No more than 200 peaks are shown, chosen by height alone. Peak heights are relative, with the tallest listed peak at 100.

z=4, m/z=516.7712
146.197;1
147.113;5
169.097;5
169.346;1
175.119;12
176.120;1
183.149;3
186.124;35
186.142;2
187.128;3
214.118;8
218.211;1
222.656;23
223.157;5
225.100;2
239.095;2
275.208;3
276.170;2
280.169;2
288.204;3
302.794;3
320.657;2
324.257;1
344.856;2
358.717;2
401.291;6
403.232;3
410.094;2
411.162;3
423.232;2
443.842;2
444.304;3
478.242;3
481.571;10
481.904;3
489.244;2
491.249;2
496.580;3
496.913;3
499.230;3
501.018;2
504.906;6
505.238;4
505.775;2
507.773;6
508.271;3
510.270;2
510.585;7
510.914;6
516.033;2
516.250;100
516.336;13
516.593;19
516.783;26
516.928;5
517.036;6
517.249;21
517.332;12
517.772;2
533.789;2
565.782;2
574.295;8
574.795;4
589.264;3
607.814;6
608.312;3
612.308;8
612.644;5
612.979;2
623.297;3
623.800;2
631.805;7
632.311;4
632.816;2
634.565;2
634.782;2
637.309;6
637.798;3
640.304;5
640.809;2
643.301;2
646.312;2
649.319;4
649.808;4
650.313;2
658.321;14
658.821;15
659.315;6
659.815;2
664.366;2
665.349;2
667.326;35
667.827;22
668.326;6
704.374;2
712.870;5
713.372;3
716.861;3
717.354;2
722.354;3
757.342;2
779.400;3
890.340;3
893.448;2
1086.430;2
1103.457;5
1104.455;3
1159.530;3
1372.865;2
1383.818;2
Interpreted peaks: {"147.113": "y1", "275.208": "y2", "320.657": "b6(2+)", "607.814": "y11(2+)", "608.312": "y11(2+) iso1", "612.308": "y17(3+)", "612.644": "y17(3+) iso1", "612.979": "y17(3+) iso2", "640.304": "b6", "664.366": "y12(2+)", "665.349": "y6", "704.374": "y13-NH3(2+)", "779.400": "y7"}
Possible identities: {"TKDASHPLGLQHNDGAFKK": "90%"}
Modified residues: none
Molecular formula: C90H142N28O28
Theoretical neutral mass: 2063.0548 Da
From protein: Tudor domain-containing protein 3 (Tdrd3, Q91W18)
Location: 480-498
Order not shown by the fragments: T1-K2, D3-H6, G9-H12, D14-F17

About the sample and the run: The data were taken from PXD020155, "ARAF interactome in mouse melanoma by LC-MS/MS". Origin (species): Mus musculus. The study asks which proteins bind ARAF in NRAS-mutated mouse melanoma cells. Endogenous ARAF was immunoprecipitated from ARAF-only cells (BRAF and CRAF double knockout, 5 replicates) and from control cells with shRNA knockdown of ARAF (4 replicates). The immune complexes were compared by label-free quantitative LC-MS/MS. Enzyme: trypsin. How were the spectra acquired? On Q Exactive HF-X, using HCD.